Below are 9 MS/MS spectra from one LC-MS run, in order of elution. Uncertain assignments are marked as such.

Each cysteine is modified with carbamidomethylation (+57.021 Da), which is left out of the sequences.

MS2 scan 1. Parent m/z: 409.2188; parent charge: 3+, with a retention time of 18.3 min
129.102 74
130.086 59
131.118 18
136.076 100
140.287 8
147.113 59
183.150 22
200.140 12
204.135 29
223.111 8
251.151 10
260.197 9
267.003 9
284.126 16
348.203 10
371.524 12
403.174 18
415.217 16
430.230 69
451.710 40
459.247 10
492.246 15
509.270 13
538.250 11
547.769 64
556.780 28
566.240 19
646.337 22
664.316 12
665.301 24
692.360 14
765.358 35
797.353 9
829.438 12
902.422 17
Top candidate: LPLHSSCNIGK
Estimated confidence: 90%
Close rivals: none close
Annotation: 129.102 [y1-H2O], 130.086 [y1-NH3], 147.113 [y1], 183.150 [a2], 204.135 [y2], 348.203 [internal PLH], 371.524 [y10 3+], 451.710 [y8 2+], 547.769 [y10-H2O 2+], 556.780 [y10 2+], 765.358 [y7], 902.422 [y8]

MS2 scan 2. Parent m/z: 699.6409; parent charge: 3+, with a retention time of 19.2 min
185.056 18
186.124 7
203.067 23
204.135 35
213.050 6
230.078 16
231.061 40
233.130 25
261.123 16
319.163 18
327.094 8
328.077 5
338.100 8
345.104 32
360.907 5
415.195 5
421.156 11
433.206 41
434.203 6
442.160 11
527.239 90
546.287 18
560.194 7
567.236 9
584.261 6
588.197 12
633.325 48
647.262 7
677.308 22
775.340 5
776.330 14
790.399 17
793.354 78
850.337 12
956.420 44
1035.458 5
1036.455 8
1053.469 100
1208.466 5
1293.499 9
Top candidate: NDDNYKNDDNVINDDSVK
Estimated confidence: 90%
Close rivals: none close
Annotation: 213.050 [b2-NH3], 230.078 [b2], 327.094 [b3-H2O], 328.077 [b3-NH3], 345.104 [b3], 677.308 [y6], 790.399 [y7], 1208.466 [b10]
Apparently also in the isolation window: DDNPYCSINDGK, charge 2, m/z 699.29; its peaks: 204.135 [y2], 231.061 [b2], 319.163 [y3], 433.206 [y4], 442.160 [b4], 546.287 [y5], 633.325 [y6], 793.354 [y7], 956.420 [y8], 1053.469 [y9]

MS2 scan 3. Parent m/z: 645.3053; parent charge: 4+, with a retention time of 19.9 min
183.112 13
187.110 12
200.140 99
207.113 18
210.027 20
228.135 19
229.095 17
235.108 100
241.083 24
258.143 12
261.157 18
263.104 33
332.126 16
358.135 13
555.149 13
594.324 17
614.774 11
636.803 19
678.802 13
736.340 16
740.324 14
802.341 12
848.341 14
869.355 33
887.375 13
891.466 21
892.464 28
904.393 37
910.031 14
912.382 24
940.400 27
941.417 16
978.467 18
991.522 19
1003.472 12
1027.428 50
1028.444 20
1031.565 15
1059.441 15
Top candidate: no confident match

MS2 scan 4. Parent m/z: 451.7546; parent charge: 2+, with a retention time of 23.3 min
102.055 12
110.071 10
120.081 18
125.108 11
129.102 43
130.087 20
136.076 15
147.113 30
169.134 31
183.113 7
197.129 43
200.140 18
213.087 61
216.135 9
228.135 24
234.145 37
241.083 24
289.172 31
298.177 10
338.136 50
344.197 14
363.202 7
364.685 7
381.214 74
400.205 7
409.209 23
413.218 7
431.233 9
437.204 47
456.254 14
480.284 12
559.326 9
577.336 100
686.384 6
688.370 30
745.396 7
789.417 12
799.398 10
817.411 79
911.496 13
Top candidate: (-17.03)-QTLKNTSK
Estimated confidence: 50%
Close rivals: none close
Annotation: 129.102 [y1-H2O], 130.087 [y1-NH3], 147.113 [y1], 213.087 [b2], 216.135 [y2-H2O], 234.145 [y2], 289.172 [y5 2+], 298.177 [a3], 559.326 [y5-H2O], 577.336 [y5]

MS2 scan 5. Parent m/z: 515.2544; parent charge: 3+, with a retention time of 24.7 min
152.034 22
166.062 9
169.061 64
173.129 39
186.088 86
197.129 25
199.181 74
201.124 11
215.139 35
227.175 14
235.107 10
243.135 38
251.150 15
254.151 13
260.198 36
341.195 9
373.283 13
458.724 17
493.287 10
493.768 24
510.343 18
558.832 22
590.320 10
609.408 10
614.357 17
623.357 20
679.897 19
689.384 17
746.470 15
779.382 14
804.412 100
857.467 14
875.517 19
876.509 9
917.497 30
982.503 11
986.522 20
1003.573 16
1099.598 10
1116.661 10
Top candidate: not identified
Several fragments fit a peptide of similar m/z: GQIEIQEHVHLIK, charge 3, m/z 515.29; its peaks: 186.088 [b2], 260.198 [y2], 373.283 [y3], 510.343 [y4], 609.408 [y5], 746.470 [y6], 1003.573 [y8]

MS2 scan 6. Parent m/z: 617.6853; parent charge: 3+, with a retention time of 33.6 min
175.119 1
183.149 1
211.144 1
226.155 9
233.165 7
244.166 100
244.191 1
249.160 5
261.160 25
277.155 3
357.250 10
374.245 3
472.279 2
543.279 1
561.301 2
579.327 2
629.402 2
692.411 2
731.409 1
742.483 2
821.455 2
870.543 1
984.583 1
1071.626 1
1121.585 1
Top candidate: IYIPINNSIHTIPIDK
Estimated confidence: 60%
Close rivals: none close
Annotation: 249.160 [a2], 277.155 [b2], 472.279 [y4], 731.409 [y13 2+]

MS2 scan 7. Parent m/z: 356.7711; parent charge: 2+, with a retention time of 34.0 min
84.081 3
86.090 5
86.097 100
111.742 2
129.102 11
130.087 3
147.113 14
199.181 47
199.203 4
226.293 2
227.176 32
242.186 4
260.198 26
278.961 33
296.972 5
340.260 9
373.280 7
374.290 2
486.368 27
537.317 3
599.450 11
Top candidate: no confident match

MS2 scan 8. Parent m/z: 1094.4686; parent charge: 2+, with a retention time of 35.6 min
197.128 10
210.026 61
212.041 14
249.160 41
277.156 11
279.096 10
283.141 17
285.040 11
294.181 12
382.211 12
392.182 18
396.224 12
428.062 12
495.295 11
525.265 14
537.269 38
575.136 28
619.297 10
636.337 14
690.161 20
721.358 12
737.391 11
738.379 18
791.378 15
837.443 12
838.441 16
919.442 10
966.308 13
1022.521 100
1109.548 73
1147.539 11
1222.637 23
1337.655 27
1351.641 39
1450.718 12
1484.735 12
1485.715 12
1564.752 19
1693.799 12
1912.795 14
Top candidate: no confident match

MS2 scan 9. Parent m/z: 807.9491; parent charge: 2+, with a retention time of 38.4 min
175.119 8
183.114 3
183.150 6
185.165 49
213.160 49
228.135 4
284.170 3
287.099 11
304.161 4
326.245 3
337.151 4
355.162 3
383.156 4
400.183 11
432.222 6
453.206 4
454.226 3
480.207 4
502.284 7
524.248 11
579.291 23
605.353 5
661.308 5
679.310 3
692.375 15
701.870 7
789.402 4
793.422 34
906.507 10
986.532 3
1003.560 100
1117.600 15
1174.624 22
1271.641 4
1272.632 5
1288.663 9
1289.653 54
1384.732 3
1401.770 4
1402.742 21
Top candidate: unidentified
Several fragments fit a peptide of similar m/z: LVINGNPITIFQER, charge 2, m/z 807.46; its peaks: 175.119 [y1], 213.160 [b2], 304.161 [y2], 326.245 [b3], 432.222 [y3], 579.291 [y4], 692.375 [y5], 793.422 [y6], 906.507 [y7], 1003.560 [y8], 1117.600 [y9], 1174.624 [y10], 1288.663 [y11]

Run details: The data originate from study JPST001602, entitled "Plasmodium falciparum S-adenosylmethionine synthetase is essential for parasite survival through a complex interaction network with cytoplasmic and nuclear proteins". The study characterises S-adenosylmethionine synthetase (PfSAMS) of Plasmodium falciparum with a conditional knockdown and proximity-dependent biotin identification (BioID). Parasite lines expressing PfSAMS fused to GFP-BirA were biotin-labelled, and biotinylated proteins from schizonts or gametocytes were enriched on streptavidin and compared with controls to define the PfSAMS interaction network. Experimental condition: organism: Plasmodium falciparum; strain: NF54; extract: streptavidin pull-down of biotinylated proteins; method: nanoLC-MS/MS Orbitrap Exploris 480 DDA positive mode. Enzyme used for proteolysis: trypsin. Fragmentation technique: HCD.